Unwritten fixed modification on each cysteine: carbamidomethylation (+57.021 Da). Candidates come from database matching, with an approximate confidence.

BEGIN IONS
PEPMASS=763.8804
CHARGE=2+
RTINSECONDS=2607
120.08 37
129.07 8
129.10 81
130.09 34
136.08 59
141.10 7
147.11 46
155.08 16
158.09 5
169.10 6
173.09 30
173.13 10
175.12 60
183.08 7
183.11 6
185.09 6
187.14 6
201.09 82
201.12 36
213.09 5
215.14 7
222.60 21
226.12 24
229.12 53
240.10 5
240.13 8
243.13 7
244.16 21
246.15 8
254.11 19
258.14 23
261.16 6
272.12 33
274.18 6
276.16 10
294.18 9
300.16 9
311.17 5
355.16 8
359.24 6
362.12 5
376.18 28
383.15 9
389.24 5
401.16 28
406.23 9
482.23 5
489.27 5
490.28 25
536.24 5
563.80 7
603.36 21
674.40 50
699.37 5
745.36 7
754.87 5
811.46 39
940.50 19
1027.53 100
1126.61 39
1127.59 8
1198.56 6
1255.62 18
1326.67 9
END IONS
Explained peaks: 175.12 [y_1 +R]; 246.15 [y_2 +A]; 359.24 [y_3 +L]; 490.28 [y_4 +M]; 603.36 [y_5 +I]; 674.40 [y_6 +A]; 811.46 [y_7 +H]; 406.23 [y_7++]; 940.50 [y_8 +E]; 1027.53 [y_9 +S]; 1126.61 [y_10 +V]; 563.80 [y_10++]; 1326.67 [y_12 +AE]; 699.37 [y_13++ +A]; 201.09 [b_2 +EA]; 272.12 [b_3 +A]; 401.16 [b_4 +E]; 158.09 [y_1-NH3]; 183.08 [b_2-H2O]; 254.11 [b_3-H2O]; 383.15 [b_4-H2O]; 482.23 [b_5-H2O]; 173.09 [a_2]; 754.87 [precursor-H2O++]; 201.12 [int. EV-CO]; 229.12 [int. EV]; 300.16 [int. AEV]
Best match: EAAEVSEHAIMLAR (prob. 0.99)
Modified residues: none; Molecular formula: C64H107N19O22S; Matched intensity: 56%; Bond coverage: 13 of 13; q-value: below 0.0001; Protein match: HEAT repeat-containing protein 5A (Heatr5a, Q5PRF0); Protein positions: 1098-1111; Protein's organism: Mus musculus; Observed mass: 1525.746 Da

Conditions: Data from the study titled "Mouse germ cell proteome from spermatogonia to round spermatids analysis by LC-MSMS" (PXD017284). The sample originates from Mus musculus. Recorded for this sample: material: male germ cells; fraction: fraction 1. Peptides were produced with trypsin as the protease. Instrument used: Q Exactive HF. Fragmentation used: HCD.